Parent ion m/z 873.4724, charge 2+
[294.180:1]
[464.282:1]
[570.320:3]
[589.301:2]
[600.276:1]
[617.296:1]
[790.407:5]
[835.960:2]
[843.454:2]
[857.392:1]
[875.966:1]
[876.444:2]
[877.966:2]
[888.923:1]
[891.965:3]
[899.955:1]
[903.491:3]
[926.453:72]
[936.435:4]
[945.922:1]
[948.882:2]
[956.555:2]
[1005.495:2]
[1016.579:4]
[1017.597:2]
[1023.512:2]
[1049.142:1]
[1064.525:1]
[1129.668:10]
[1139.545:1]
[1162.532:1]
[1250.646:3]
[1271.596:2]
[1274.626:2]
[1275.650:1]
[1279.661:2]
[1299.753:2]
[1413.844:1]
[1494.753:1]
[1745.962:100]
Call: GFQNGIILLGTGESAIR (fairly confident)
Cleavages seen: 5 of 16 | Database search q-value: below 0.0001 | Protein's organism: Cuniculiplasma divulgatum | Order not shown by the fragments: G1-N4, G5-I6, G10-R17
Annotated peaks:
y8 790.407
y9 903.491
y10 1016.579
y11 1129.668
y13 1299.753
b6 617.296
b9 956.555
y16-H2O^2 835.960
b6-NH3 600.276
precursor 1745.962

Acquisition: Sample: Cuniculiplasma divulgatum. The sample: strain: S5 (JCM 30642T); material: cells; medium: modified DSMZ medium 88. The digestion used trypsin.